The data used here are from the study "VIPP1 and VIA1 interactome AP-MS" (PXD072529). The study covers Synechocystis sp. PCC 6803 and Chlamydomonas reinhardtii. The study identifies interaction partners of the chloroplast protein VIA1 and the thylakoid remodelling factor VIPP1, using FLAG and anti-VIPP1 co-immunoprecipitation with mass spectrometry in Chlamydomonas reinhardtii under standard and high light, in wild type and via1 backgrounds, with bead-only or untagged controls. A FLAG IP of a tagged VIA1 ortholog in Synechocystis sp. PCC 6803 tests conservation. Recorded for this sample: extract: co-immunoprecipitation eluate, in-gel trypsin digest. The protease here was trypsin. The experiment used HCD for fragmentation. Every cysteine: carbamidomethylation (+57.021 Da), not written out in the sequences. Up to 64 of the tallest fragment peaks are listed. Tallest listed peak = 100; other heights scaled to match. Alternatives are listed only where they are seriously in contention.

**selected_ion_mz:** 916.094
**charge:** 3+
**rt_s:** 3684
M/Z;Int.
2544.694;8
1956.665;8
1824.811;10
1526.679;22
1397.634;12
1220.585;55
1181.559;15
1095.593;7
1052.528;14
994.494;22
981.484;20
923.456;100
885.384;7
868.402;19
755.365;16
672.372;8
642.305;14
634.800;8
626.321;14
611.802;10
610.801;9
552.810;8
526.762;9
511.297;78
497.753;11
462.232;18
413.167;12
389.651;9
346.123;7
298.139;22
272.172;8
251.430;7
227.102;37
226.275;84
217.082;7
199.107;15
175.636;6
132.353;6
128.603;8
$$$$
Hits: {"KTDEPAPEIAESEEPEAPAEDPAAPR": 0.99}
Monoisotopic mass: 2745.2617 Da
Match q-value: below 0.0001
Source protein: Uncharacterized protein (CHLRE_12g497350v5, A0A2K3D3G3)
Species: Chlamydomonas reinhardtii
What each peak is:
923.456: y9
511.297: y5
1220.585: y12
227.102: internal EP
1526.679: b14
298.139: internal EPA
994.494: y10
981.484: b9
868.402: b8
462.232: y9 2+
755.365: y7
199.107: internal EP-CO
1181.559: b11
642.305: b6
626.321: y6
1052.528: b10
1397.634: b13
413.167: internal DEPA
497.753: y10 2+
610.801: y12 2+
526.762: b10 2+
272.172: y2
634.800: b12 2+
346.123: internal TDE
217.082: internal TD